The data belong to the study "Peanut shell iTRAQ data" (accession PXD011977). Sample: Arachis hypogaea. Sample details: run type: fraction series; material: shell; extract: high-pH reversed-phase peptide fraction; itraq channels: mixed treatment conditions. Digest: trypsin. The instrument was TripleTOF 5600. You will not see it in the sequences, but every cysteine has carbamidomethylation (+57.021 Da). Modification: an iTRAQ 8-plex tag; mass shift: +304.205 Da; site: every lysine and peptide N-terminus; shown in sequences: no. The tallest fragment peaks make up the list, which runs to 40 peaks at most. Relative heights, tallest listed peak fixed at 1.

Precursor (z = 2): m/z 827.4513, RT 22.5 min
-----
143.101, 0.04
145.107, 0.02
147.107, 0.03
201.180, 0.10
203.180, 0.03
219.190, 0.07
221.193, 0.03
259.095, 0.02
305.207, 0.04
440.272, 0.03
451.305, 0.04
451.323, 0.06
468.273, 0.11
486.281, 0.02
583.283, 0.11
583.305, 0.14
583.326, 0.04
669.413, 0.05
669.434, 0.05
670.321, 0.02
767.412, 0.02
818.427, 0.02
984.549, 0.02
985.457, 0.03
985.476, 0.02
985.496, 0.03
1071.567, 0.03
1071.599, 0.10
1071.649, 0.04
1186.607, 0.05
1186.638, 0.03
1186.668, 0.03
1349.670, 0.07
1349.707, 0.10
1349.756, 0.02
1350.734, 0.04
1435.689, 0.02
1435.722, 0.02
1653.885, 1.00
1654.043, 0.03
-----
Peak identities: y1 at 451.323, y3 at 669.434, y6 at 984.549, y7 at 1071.599, y8 at 1186.638, b1 at 468.273, b2 at 583.305, b6 at 985.476, y4-NH3 at 767.412, y5-H2O(2+) at 440.272
Putative peptide: YN(+0.98)SSLDAFK
Reliability: secure, 98%
Chemical formula: C61[13C]14H116N16[15N]2O23 | Theoretical neutral mass: 1652.8871 Da | Intensity explained: 21% | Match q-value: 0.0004 | Order not fixed by the main ion series: S4-D6, A7-F8